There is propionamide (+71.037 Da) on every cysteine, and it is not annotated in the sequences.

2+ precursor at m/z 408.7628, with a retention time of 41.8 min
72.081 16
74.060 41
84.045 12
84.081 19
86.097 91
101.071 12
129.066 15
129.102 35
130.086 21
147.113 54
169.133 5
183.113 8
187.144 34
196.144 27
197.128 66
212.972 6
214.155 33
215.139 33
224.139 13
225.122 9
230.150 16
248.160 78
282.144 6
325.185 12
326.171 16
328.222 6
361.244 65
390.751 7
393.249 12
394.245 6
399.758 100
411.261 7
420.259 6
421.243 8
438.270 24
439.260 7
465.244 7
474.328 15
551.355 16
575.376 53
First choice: QITIITK
Confidence: confident
Formula: C37H69N9O11; Calculated mass: 815.5117 Da; Bond coverage: 5 of 6; Source protein: Podocalyxin (PODXL, F1MLI8); Residues the ladder does not order: Q1-I2
Fragment assignments: 399.758 = prec-H2O++ | 86.097 = L/I immonium | 248.160 = y2 | 197.128 = int. IT-H2O | 361.244 = y3 | 147.113 = y1 | 575.376 = y5 | 74.060 = T immonium | 129.102 = y1-H2O | 187.144 = int. IT-CO | 214.155 = a2 | 215.139 = int. IT | 438.270 = b4-H2O | 130.086 = y1-NH3 | 84.081 = K-NH3 immonium | 551.355 = b5-H2O | 230.150 = y2-H2O | 326.171 = b3-NH3 | 474.328 = y4 | 224.139 = b2-H2O | 325.185 = b3-H2O | 84.045 = Q-NH3 immonium | 101.071 = a1 | 225.122 = b2-NH3 | 328.222 = int. ITI

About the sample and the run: Organism of origin: Bos taurus. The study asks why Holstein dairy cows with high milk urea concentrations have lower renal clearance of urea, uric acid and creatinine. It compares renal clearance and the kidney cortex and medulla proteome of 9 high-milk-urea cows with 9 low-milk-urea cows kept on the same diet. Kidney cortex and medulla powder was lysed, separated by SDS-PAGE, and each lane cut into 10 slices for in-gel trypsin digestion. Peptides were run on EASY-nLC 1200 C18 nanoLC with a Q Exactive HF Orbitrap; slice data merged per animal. Experimental condition: strain: German Holstein; material: kidney cortex and medulla; medium: total mixed ration, 15% crude protein. Digest: trypsin. Acquisition was done on Q Exactive HF.